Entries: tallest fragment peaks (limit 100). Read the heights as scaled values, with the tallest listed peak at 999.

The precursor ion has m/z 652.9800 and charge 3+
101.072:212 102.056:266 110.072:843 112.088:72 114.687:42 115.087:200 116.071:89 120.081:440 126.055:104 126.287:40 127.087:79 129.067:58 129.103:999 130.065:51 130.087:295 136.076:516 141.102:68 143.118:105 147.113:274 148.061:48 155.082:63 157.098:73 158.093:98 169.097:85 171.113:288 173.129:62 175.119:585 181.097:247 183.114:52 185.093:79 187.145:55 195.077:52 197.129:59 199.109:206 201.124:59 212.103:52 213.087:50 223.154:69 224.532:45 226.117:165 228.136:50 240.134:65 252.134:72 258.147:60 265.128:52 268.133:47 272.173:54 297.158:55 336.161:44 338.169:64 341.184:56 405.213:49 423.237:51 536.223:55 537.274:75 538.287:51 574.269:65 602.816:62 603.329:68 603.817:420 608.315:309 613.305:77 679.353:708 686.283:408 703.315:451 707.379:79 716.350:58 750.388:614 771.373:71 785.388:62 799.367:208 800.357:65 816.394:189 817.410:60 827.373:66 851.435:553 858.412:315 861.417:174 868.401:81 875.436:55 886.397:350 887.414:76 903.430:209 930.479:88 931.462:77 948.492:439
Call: [Acetyl]-M[Oxidation]RNGYELSPTAAANFTR
ID confidence: high
Lower-ranked matches: none close
Intensity explained: 36% | Backbone bonds with an ion: 8 of 16 | Protein's organism: Homo sapiens | Observed mass: 1955.918 Da | Residues the ladder does not order: M1-S8, F15-T16
Annotated peaks: 175.119 [y1], 423.237 [y3], 537.274 [y4], 608.315 [y5], 679.353 [y6], 750.388 [y7], 851.435 [y8], 948.492 [y9], 158.093 [y1-NH3], 930.479 [y9-H2O], 931.462 [y9-NH3], 875.436 [y16-H2O^2], 858.412 [b7-CH4SO], 341.184 [int. PTAA], 102.056 [imm(E)], 112.088 [imm(R-NH3)], 120.081 [imm(F)], 136.076 [imm(Y)]

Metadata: This one is from Homo sapiens. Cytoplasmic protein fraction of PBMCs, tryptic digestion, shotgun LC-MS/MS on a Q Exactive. Experimental condition: material: peripheral blood mononuclear cells; treatment: inflammatory stimulation; extract: cytoplasmic protein fraction; method: Q Exactive, shotgun LC-MS/MS. Digestion of the proteins employed trypsin. Peptide fragmentation: HCD.